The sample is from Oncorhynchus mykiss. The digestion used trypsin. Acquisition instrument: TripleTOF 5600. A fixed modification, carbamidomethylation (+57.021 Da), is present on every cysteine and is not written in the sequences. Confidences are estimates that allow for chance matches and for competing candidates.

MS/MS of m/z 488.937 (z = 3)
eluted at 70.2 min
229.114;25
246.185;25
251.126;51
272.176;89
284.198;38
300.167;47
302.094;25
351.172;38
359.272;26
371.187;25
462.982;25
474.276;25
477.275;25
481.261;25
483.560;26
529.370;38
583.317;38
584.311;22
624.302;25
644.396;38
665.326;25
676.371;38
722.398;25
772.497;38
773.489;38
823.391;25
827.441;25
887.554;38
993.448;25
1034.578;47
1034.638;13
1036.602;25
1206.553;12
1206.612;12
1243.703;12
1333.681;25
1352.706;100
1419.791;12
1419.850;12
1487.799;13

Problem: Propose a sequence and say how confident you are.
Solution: IWMFDKDGLLVK (confidence 0.99)

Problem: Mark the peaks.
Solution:
246.185	y2
272.176	a2
284.198	int GLL
300.167	b2
359.272	y3
529.370	y5
583.317	y10++
644.396	y6
676.371	y11++
772.497	y7
993.448	b8
1034.578	y9
1333.681	y11-H2O